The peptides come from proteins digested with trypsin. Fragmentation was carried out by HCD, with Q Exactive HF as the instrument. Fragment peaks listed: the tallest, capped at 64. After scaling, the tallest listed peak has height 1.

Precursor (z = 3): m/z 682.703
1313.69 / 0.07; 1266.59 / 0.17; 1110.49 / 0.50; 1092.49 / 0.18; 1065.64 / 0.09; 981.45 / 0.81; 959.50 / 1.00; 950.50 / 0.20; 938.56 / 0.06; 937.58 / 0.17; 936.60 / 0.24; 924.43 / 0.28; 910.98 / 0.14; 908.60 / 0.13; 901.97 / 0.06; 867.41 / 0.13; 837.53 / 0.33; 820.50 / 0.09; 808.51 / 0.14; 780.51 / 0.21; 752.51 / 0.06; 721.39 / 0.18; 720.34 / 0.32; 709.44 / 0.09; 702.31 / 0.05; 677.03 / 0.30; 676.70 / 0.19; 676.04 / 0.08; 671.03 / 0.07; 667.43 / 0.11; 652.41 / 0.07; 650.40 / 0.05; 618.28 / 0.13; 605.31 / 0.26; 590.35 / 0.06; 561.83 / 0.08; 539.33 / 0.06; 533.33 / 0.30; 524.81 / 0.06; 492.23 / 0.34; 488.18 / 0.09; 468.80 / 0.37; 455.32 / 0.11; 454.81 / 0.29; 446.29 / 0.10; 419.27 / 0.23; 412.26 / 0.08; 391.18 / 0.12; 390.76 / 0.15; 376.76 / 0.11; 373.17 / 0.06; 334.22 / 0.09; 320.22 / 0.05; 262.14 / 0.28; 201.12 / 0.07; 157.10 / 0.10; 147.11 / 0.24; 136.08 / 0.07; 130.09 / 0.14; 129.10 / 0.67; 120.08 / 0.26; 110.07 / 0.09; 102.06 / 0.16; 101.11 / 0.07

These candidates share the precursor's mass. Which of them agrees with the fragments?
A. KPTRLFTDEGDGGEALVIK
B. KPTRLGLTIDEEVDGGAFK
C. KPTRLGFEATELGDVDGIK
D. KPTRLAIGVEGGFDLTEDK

D (KPTRLAIGVEGGFDLTEDK). For the b and y ions, the match counts are 4 for A, 4 for B, 4 for C and 27 for D.

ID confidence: 0.99
Identified fragments:
mz,ion
147.11,y1
262.14,y2
391.18,y3
492.23,y4
605.31,y5
720.34,y6
867.41,y7
924.43,y8
981.45,y9
1110.49,y10
1266.59,y12
910.98,y17++
959.50,y18++
667.43,b6
334.22,b6++
780.51,b7
390.76,b7++
837.53,b8
419.27,b8++
936.60,b9
468.80,b9++
1065.64,b10
533.33,b10++
561.83,b11++
590.35,b12++
721.39,b14++
950.50,b18++
129.10,y1-H2O
130.09,y1-NH3
373.17,y3-H2O
1092.49,y10-H2O
901.97,y17-H2O++
650.40,b6-NH3
820.50,b8-NH3
524.81,b10-NH3++
101.11,a1
908.60,a9
676.70,precursor-H2O+++
677.03,precursor-NH3+++
157.10,GV internal
539.33,PTRLA internal
652.41,PTRLAI internal
102.06,E immonium
120.08,F immonium